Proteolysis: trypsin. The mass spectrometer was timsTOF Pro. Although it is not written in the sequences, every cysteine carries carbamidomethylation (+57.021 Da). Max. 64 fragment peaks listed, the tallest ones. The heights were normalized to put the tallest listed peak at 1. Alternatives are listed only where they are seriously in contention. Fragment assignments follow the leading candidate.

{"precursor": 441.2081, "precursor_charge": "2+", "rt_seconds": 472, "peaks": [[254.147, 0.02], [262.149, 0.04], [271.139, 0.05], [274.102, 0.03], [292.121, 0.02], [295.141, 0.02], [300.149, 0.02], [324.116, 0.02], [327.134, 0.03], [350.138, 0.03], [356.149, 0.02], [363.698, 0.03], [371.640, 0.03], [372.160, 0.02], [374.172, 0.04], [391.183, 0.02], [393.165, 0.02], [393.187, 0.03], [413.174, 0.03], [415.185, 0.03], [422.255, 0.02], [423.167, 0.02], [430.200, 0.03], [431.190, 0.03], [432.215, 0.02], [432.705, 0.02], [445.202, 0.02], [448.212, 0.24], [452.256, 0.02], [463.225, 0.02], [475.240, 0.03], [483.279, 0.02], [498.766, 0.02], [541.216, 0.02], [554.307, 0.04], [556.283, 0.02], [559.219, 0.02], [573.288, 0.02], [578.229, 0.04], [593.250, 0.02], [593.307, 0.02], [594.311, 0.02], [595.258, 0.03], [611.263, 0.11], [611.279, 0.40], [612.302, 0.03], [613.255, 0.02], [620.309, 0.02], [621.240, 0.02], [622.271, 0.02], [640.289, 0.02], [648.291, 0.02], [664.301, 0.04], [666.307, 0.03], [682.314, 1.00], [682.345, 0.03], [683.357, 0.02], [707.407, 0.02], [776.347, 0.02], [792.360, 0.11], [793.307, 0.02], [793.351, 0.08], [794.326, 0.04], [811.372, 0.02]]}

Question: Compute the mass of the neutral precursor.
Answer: The neutral mass is 880.402 Da, from (m/z − 1.00728) × 2.

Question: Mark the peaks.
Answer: 262.149 is y2 +SR; 448.212 is y4 +GE; 611.279 is y5 +Y; 682.314 is y6 +A; 271.139 is b3 +AQA; 430.200 is y4-H2O; 431.190 is y4-NH3; 664.301 is y6-H2O; 792.360 is y7-H2O; 793.351 is y7-NH3; 274.102 is int(GES)

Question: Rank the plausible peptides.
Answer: AQAYGESR (99%)

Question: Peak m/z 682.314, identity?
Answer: You are looking at y6 at m/z 682.314, which corresponds to the last 6 residues (AYGESR), charge 1+.

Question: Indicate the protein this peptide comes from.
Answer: Acid phosphatase (CCNA_00363, A0A0H3C548), residues 182 to 189.